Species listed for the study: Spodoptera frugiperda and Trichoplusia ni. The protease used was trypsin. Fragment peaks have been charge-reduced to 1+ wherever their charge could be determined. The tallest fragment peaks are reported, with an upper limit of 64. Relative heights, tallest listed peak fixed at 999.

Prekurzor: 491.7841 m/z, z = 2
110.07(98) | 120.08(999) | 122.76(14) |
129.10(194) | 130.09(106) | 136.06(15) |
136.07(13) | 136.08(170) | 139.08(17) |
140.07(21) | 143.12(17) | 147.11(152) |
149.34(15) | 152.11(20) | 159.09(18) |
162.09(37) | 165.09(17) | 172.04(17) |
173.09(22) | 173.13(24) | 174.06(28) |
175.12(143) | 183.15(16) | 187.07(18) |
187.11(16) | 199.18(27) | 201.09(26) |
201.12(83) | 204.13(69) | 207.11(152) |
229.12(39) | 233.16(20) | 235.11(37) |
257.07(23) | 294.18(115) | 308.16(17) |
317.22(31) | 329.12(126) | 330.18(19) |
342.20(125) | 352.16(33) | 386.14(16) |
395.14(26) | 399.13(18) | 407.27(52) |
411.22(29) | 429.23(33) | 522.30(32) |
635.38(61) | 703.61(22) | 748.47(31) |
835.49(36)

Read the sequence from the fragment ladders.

In neutral form, the 2+ precursor at m/z 491.7841 has a mass of 981.554 Da.

From the C-terminus, the y series, with water plus one proton (19.018) as its origin:
y1 147.11: +128.09 = K
y2 294.18: +147.07 = F
y3 407.27: +113.09 = L/I
y4 522.30: +115.03 = D
y5 635.38: +113.08 = L/I
y6 748.47: +113.09 = L/I
y7 835.49: +87.02 = S
Beyond the last y ion, up to the whole peptide (MH+): 147.07 = F

Matched to FSILDLFK, 981.554 Da calc. The steps do not tell L from I, so the letters chosen there are not shown by the ladders.

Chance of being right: 0.99
Peak labels: Imm-F = 120.08; y1-H2O+ = 129.10; y1+ = 147.11; a2+ = 207.11; ILD internal = 342.20; y2+ = 294.18; y1-NH3+ = 130.09; SI internal = 201.12; y5+ = 635.38; y3+ = 407.27; LD internal = 229.12; b2+ = 235.11; y7+ = 835.49; SILD internal = 429.23; y4+ = 522.30; y6+ = 748.47; SI-CO internal = 173.13; b3-H2O+ = 330.18